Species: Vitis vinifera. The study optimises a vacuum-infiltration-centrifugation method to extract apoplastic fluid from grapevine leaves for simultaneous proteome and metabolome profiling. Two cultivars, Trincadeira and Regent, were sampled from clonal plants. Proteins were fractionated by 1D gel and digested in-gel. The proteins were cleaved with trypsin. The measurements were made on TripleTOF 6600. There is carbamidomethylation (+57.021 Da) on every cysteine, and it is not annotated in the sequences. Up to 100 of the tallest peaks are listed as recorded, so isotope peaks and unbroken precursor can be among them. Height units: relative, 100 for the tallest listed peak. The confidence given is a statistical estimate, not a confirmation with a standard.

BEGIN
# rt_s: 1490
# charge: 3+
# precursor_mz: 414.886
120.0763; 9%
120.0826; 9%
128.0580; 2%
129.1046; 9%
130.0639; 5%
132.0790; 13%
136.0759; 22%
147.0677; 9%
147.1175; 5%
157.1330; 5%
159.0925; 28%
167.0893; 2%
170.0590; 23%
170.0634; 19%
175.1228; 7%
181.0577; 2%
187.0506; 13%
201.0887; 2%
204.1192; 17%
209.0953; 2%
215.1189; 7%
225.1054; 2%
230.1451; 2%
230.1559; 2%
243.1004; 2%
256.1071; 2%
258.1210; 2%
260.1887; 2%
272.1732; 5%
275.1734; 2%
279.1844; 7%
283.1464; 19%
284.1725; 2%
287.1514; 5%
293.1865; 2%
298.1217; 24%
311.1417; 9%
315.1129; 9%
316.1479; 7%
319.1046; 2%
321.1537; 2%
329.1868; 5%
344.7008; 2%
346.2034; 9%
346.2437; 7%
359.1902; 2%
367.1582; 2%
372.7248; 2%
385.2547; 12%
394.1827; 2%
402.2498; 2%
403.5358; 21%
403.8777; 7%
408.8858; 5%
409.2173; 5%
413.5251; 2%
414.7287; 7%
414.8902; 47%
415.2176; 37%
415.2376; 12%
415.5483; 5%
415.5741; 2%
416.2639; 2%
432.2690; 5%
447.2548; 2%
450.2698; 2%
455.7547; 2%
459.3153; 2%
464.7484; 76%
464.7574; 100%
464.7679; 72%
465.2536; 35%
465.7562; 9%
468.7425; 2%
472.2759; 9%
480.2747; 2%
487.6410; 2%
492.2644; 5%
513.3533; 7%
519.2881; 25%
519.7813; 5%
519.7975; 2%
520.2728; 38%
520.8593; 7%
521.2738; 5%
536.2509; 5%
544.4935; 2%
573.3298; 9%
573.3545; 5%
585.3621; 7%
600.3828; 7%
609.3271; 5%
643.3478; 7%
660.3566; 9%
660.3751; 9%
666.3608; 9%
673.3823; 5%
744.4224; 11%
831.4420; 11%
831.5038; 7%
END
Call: WQPSACKLPR
Conf.: firm, 99%
Modifications: only the fixed ones
Monoisotopic mass: 1241.6339 Da
Explained intensity: 39%
Backbone bonds with an ion: 8 of 9
Precursor neutral mass: 1241.636 Da
Matched peaks: Imm-W 159.09 | y1 175.12 | y2 272.17 | a2 287.15 | b2-NH3 298.12 | internal SAC 319.10 | y3 385.25 | b3-H2O 394.18 | precursor-H2O 3+ 408.89 | precursor-NH3 3+ 409.22 | precursor 3+ 414.89 | precursor 3+ 13C 415.22 | precursor 3+ 13C2 415.55 | y8-H2O 2+ 455.75 | y8 2+ 464.76 | y8 2+ 13C 465.25 | y8 2+ 13C2 465.76 | y4 513.35 | y9-H2O 2+ 519.78 | y9-NH3 2+ 520.27 | y5 673.38 | y6 744.42 | y7 831.44